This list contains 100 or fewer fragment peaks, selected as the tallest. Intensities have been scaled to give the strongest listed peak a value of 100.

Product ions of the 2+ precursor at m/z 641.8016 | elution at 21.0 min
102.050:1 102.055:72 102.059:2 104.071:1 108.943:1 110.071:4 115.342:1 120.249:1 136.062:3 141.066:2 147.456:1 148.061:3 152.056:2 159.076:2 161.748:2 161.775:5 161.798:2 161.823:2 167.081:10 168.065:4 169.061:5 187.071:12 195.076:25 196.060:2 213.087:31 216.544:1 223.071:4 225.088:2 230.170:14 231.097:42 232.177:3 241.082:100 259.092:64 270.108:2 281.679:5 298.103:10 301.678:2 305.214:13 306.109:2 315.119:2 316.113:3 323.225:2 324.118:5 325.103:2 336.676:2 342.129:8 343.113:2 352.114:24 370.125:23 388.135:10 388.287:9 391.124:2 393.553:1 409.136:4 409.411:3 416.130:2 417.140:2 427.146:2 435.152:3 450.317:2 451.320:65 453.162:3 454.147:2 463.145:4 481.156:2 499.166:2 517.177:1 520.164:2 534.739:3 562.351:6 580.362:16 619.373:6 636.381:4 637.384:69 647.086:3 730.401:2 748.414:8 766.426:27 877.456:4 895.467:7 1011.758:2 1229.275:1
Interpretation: EEEEEGEK[TMTpro]
Conf.: confident
Chemical formula: C46[13C]7H84N10[15N]2O24; Theoretical neutral mass: 1281.5897 Da; Bond coverage: 6 of 7; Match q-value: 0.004; Protein match: Coiled-coil domain-containing protein 12 (CCDC12, Q8WUD4)
What each peak is: 241.082 (b2-H2O) | 102.055 (a1) | 637.384 (y3) | 451.320 (y1) | 259.092 (b2) | 231.097 (a2) | 766.426 (y4) | 370.125 (b3-H2O) | 580.362 (y2) | 305.214 (tag ion) | 187.071 (int EG) | 388.135 (b3) | 298.103 (int EEG-H2O) | 748.414 (y4-H2O) | 895.467 (y5) | 562.351 (y2-H2O) | 619.373 (y3-H2O) | 169.061 (int EG-H2O) | 877.456 (y5-H2O) | 316.113 (int EEG) | 499.166 (b4-H2O) | 159.076 (int EG-CO) | 517.177 (b4)

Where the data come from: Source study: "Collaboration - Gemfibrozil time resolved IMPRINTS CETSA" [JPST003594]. organism=Homo sapiens. The sample: strain: PC3; fraction: 5. Digested with trypsin. Mass spectrometer: Q Exactive. Fragmentation method: HCD.